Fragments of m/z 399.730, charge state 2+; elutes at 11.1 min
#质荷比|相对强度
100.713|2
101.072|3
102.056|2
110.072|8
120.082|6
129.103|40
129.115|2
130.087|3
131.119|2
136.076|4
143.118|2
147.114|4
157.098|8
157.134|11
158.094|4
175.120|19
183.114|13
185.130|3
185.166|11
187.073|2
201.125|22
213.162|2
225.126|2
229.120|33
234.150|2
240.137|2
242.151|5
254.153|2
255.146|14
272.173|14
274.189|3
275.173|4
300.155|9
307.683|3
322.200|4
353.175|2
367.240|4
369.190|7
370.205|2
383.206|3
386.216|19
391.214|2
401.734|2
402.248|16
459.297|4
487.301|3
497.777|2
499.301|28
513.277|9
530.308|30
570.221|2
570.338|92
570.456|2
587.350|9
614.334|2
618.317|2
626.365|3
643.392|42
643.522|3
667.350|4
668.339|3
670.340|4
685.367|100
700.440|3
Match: LDALNPR
Match confidence: near certain, 99%
Modifications: none
Chemical formula: C34H59N11O11
Theoretical neutral mass: 797.4396 Da
Explained intensity: 58%
Cleavages seen: 6 of 6
Neutral mass: 797.445 Da
Peaks accounted for: 175.12 (y1), 272.17 (y2), 386.22 (y3), 499.30 (y4), 570.34 (y5), 685.37 (y6), 229.12 (b2), 300.16 (b3), 158.09 (y1-NH3), 255.15 (y2-NH3), 369.19 (y3-NH3), 667.35 (y6-H2O), 668.34 (y6-NH3), 201.13 (a2), 391.21 (p-NH3²⁺), 157.13 (AL-CO internal), 185.13 (AL internal), 187.07 (DA internal), 129.12 (imm. R)

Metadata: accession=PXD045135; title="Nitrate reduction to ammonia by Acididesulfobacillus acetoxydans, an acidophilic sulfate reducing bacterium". The sample comes from Acididesulfobacillus acetoxydans. Sample conditions: strain: DSM 29876; material: cells; medium: anoxic basal medium with glycerol and yeast extract; time: mid-exponential phase; treatment: nitrate as electron acceptor (20 mM nitrate). Digestion protease: trypsin. For these measurements the instrument was Orbitrap Exploris 480 and fragmentation was done by HCD.